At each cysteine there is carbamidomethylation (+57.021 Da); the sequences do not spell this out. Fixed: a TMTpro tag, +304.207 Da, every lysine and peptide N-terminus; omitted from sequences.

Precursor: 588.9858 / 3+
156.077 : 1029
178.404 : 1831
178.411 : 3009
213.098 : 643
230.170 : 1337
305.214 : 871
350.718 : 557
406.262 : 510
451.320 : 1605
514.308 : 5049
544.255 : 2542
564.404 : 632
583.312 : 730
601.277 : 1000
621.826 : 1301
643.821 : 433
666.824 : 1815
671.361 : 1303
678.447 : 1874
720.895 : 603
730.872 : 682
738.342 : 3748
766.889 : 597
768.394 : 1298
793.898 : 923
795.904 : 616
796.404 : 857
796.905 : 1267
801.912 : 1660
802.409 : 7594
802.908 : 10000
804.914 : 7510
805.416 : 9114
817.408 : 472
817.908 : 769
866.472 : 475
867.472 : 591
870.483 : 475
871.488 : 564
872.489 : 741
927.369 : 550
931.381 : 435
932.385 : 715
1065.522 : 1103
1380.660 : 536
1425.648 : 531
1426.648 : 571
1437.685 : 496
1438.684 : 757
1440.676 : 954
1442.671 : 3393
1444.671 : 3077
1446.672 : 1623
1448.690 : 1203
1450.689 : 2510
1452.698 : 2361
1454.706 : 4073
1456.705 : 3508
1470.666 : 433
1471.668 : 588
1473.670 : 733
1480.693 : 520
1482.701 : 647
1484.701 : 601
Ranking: {"TCGDVLDNLK with a sodium ion in place of a proton (+21.982 Da) (unlocalised)": "40%", "other": "60%"}
Precursor neutral mass: 1763.936 Da
Labelled peaks:
intact tag: 305.214
b1+: 406.262
y1+: 451.320
y6++: 514.308
y2+: 564.404
parent-NH3+++: 583.312
y3+: 678.447
b4+: 738.342

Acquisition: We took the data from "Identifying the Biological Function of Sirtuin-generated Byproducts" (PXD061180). Origin (species): Homo sapiens. Experimental condition: strain: HCT116; material: cell lysate; extract: soluble fraction after 48-58 °C heat gradient; multiplexed treatments: water control, O-acetyl-ADP-ribose, ADP-ribose, nicotinamide, NAD, AMP (1 mM each). Enzyme used for proteolysis: trypsin. Note that the data were acquired on Orbitrap Fusion Lumos with HCD fragmentation.